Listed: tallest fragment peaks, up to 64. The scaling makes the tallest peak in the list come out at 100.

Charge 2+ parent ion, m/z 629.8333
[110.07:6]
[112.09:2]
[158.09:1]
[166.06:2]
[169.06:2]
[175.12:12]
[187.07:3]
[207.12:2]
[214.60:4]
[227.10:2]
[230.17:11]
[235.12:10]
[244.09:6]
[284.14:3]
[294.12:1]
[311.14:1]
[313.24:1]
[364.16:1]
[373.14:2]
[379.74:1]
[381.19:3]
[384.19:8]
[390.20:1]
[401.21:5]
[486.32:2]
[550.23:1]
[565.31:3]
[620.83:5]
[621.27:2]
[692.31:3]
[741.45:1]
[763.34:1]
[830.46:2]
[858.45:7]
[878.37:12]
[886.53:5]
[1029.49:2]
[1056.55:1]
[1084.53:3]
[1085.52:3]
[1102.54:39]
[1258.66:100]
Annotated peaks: 175.12 = y1, 401.21 = y3, 379.74 = y4 2+, 886.53 = y5, 565.31 = y8 2+, 187.07 = b2, 244.09 = b3, 373.14 = b4, 858.45 = b6, 158.09 = y1-NH3, 384.19 = y3-NH3, 741.45 = y4-NH3, 169.06 = b2-H2O, 830.46 = a6, 620.83 = precursor-H2O 2+, 1258.66 = precursor, 112.09 = Imm-R-NH3, 230.17 = intact tag
Match: [Acetyl]-SGGEQK[TMT6plex]PER
Match probability: 99%
Alternatives: none
Formula: C49[13C]4H88N15[15N]O19
Monoisotopic mass: 1257.6516 Da
Share of listed intensity explained: 62%
Bonds covered: 7 of 8
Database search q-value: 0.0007
Protein: FGGY carbohydrate kinase domain-containing protein (FGGY, Q96C11)
Residues: 2-10
Measured neutral mass: 1257.652 Da
Stretches of unproven order: P7-E8

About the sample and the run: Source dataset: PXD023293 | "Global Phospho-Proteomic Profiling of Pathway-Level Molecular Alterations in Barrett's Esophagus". Species sampled: Homo sapiens. Sample conditions: material: esophageal biopsy; multiplexed: Barrett's esophagus, paired adjacent normal and non-Barrett's control biopsies. The peptides come from proteins digested with trypsin. Mass spectrometer used: Q Exactive HF-X. Multiply charged fragments may be listed at their singly charged m/z, since the data were charge-deconvoluted.